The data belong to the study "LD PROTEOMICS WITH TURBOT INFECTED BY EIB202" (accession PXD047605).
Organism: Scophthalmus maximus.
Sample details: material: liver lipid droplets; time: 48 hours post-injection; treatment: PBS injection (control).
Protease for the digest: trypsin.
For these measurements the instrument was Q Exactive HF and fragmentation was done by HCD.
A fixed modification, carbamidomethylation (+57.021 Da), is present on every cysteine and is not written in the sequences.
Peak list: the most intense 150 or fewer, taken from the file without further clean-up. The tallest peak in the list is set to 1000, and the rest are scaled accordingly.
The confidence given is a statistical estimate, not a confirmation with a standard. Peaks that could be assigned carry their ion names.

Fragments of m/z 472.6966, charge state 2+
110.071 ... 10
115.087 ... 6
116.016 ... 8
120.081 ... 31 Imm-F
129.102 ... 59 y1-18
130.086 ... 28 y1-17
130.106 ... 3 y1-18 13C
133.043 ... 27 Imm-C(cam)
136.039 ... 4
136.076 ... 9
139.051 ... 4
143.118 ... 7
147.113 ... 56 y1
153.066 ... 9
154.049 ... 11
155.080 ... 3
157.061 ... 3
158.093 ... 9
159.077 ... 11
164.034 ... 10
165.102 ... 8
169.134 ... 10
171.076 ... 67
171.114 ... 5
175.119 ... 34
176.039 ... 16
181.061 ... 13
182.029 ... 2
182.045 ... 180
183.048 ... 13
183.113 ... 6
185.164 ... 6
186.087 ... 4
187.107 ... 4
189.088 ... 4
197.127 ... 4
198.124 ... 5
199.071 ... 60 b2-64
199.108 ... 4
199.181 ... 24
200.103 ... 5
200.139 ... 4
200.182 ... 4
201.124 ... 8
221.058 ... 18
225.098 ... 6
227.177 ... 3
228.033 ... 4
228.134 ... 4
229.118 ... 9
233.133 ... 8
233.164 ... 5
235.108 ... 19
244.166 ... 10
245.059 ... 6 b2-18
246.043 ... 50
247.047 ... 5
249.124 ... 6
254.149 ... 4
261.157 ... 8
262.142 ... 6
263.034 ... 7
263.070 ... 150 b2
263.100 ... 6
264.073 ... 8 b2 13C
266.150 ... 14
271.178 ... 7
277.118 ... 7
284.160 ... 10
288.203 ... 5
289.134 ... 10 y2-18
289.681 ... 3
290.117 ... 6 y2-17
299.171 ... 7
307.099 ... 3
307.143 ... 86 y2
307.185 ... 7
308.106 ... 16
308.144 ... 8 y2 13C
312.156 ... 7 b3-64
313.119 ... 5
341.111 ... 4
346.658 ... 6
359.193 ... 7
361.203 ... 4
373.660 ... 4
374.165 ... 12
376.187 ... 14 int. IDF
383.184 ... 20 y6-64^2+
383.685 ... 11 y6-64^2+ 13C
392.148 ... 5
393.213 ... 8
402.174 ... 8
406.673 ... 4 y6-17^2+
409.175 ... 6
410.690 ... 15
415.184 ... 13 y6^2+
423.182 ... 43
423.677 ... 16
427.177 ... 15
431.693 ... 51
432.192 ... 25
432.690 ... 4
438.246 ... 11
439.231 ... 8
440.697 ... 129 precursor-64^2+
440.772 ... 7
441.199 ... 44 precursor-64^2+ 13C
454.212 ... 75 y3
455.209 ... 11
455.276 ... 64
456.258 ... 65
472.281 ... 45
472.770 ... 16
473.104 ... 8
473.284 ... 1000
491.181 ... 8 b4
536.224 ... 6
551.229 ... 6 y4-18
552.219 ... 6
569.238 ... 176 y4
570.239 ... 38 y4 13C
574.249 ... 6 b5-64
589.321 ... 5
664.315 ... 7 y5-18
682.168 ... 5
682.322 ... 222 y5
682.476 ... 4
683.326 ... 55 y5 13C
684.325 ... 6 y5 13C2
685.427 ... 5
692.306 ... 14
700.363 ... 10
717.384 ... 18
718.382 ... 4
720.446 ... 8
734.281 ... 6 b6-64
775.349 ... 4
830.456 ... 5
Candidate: DM[Oxidation]IDFCK (very strong, 99%)
Modifications: oxidation on M2
Molecular formula: C39H61N9O14S2
Calculated mass: 943.3779 Da
Bond coverage: 6 of 6